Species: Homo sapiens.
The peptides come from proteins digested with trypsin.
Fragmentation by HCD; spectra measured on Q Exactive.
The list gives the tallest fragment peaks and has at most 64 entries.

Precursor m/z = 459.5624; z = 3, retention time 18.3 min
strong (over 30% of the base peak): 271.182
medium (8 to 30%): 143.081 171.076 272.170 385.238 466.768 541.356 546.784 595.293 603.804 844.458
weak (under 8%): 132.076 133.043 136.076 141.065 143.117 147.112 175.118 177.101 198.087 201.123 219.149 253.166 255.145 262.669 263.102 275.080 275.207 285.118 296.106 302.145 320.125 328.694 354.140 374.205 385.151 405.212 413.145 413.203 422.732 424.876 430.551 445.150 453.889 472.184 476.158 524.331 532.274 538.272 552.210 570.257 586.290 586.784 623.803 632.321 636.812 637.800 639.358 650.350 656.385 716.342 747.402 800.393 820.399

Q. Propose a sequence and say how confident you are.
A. [Delta:H(2)C(2)]-SGNC[Carbamidomethyl]YLDIRPR [probable, 85%]

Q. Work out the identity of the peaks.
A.
ion	m/z
immonium C(cam)	133.043
immonium Y	136.076
a2	143.081
b2	171.076
y1	175.118
y2-NH3	255.145
y4-NH3++	262.669
y4++	271.182
y2	272.170
int. NC[Carbamidomethyl]	275.080
b3	285.118
y5++	328.694
y6++	385.238
b4	445.150
parent-NH3+++	453.889
y7++	466.768
y4-NH3	524.331
y8-NH3++	538.272
y4	541.356
y8++	546.784
int. C[Carbamidomethyl]YLD	552.210
y9-NH3++	595.293
y9++	603.804
y10-NH3++	623.803
y10++	632.321
y5-NH3	639.358
y5	656.385

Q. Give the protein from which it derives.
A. Fibrillin-1 (FBN1, P35555), residues 1531 to 1541.

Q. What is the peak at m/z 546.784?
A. Ion y8++ is the peak at m/z 546.784: the last 8 residues (CYLDIRPR), charge 2+.